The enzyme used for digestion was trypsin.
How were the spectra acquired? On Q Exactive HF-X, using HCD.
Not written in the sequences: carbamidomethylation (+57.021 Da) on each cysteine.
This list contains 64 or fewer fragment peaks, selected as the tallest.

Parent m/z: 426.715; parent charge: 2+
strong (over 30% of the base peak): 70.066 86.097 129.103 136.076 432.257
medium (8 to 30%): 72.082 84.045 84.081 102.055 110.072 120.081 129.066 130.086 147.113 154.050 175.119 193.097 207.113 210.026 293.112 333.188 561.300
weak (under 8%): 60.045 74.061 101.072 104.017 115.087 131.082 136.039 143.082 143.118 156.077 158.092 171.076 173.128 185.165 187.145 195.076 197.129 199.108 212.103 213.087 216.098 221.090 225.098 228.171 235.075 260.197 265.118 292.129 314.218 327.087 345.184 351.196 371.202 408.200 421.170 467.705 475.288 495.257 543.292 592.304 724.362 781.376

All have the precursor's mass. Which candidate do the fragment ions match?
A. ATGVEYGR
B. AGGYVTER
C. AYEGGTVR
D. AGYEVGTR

Option D, AGYEVGTR. Counting the matched b and y ions gives 2 for A, 4 for B, 4 for C and 8 for D.

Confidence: confident
Fragment matches: 175.119 y1 | 333.188 y3 | 432.257 y4 | 561.300 y5 | 724.362 y6 | 129.066 b2 | 292.129 b3 | 421.170 b4 | 158.092 y1-17 | 543.292 y5-18 | 101.072 a2 | 72.082 imm(V) | 74.061 imm(T) | 84.045 imm(E-18) | 102.055 imm(E) | 136.076 imm(Y)